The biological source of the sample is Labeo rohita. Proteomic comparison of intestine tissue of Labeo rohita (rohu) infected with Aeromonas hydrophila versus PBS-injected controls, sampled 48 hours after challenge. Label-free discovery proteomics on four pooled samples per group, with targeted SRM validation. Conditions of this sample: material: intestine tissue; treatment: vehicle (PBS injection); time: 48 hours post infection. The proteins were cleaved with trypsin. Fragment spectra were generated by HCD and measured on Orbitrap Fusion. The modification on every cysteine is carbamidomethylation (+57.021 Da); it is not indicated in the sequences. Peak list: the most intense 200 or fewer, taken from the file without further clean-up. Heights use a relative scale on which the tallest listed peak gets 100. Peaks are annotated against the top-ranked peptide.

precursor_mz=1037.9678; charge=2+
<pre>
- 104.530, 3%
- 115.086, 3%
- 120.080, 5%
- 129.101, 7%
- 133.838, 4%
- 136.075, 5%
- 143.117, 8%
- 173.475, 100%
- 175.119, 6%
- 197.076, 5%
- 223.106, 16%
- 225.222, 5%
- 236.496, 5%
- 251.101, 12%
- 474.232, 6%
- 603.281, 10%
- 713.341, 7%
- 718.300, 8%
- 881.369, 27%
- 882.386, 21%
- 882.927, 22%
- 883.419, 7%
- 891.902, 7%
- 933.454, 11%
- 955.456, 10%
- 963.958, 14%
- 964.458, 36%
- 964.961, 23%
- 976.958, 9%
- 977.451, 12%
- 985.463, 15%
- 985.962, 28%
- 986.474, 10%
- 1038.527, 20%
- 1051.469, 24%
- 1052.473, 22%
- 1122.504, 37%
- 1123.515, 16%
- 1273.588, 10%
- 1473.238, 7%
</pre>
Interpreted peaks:
- y1+ +R, 175.119
- y4+ +ANN, 474.232
- y5+ +E, 603.281
- y6+ +D, 718.300
- y7+ +Y, 881.369
- y9+ +GI, 1051.469
- y10+ +A, 1122.504
- b2+ +SY, 251.101
- a2+, 223.106
- imm Y, 136.075
- y9+ isotope, 1052.473
- y10+ isotope, 1123.515
Likeliest peptide: SYLGGSDCIAGIYDEANNR
Assignment confidence: 0.90
Runners-up: -
Precursor mass error: +7.2 ppm; Bond coverage: 8 of 18; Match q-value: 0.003; Source protein: Desmoplakin-like protein (ROHU_019286, A0A498M167); Location: 1100-1118; Organism: Labeo rohita; Residues whose order the peaks leave open: S1-Y2, L3-I9, G11-I12, A16-N18